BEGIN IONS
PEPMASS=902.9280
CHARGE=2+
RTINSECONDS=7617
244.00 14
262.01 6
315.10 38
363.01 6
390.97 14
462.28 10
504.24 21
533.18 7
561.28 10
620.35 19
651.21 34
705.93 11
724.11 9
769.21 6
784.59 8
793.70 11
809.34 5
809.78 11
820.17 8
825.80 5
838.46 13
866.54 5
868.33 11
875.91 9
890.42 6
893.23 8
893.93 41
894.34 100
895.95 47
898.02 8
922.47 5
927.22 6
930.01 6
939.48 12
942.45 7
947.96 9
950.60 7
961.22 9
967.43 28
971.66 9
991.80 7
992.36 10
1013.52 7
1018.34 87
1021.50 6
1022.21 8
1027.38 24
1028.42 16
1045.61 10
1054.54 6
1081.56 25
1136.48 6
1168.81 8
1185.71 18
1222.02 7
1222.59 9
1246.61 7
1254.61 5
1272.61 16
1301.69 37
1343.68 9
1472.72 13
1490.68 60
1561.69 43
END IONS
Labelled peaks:
y3 +APK	315.10
y4 +F	462.28
y6 +SA	620.35
y8 +DM	866.54
y9 +T	967.43
y10 +N	1081.56
y12 +GY	1301.69
y12++	651.21
b5	504.24
b6 +G	561.28
b8 +YN	838.46
b9 +T	939.48
b10 +D	1054.54
b12 +MS	1272.61
b13 +A	1343.68
b14 +F	1490.68
b15 +A	1561.69
b9-NH3	922.47
b12-H2O	1254.61
b14-H2O	1472.72
parent-H2O++	894.34
Possible peptides:
- GVYAIGYNTDMSAFAPK: 0.99
Mods: none; Elemental formula: C82H121N19O25S; Theoretical neutral mass: 1803.8502 Da; Precursor mass error: -4.8 ppm; Share of listed intensity explained: 49%; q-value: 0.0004; Species: Desulfococcus multivorans; Precursor neutral mass: 1803.841 Da; Residues the ladder does not order: G1-I5, P16-K17

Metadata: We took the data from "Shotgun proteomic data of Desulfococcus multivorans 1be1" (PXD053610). The sample analysed here came from Desulfococcus multivorans DSM 2059. Sample conditions: strain: 1be1 (DSM 2059); material: cells; extract: whole-cell lysate, tryptic digest (soluble proteins, shotgun). Proteolysis was carried out with trypsin. Run on Bruker Daltonics amaZon series. Fragment tolerance: 0.5 m/z.